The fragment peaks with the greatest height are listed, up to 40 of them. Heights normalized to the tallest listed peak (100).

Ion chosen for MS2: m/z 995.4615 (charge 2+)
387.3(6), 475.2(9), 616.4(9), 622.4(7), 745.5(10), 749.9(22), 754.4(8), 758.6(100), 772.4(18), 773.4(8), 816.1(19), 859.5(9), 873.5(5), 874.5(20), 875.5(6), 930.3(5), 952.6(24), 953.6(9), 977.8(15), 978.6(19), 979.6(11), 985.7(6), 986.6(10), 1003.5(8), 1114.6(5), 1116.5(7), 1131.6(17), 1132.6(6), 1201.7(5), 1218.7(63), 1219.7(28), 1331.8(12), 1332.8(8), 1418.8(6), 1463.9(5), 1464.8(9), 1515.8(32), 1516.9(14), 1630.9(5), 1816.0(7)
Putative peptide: MLDDPSLSQEEENDVLR - 0.99
Chemical formula: C81H132N22O34S | Precursor mass error: +4.4 ppm | Explained intensity: 80% | Bonds covered: 14 of 16 | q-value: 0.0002 | Protein: Phosphoenolpyruvate carboxylase (ppc, A0A1E7YJ84) | Protein positions: 169-185 | Neutral mass: 1988.908 Da | Order not shown by the fragments: N13-D14, V15-L16
Ions assigned: 387.3 = y3 | 475.2 = b4 | 616.4 = y5 | 745.5 = y6 | 754.4 = b7-18 | 758.6 = y13^2 | 772.4 = b7 | 773.4 = b7 M+1 | 816.1 = y14^2 | 859.5 = b8 | 873.5 = y15^2 | 874.5 = y7 | 875.5 = y7 M+1 | 930.3 = y16^2 | 985.7 = y8-18 | 986.6 = precursor-18^2 | 1003.5 = y8 | 1114.6 = y9-17 | 1116.5 = b10 | 1131.6 = y9 | 1132.6 = y9 M+1 | 1201.7 = y10-17 | 1218.7 = y10 | 1219.7 = y10 M+1 | 1331.8 = y11 | 1332.8 = y11 M+1 | 1418.8 = y12 | 1515.8 = y13 | 1516.9 = y13 M+1 | 1630.9 = y14 | 1816.0 = b16

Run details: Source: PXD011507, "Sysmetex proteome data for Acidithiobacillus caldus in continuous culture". Organism of origin: Acidithiobacillus caldus. Sample conditions: strain: DSM 8584; genome: GCF_000175575.2; setting: axenic continuous culture, 38 °C; medium: Mackintosh basal salt medium with 5 mM potassium tetrathionate, pH 2.0. The proteins underwent trypsin digestion. The mass spectrometer used was LTQ Orbitrap Elite, with CID as the fragmentation method. Fragment masses are of low resolution, good to about 0.5 m/z.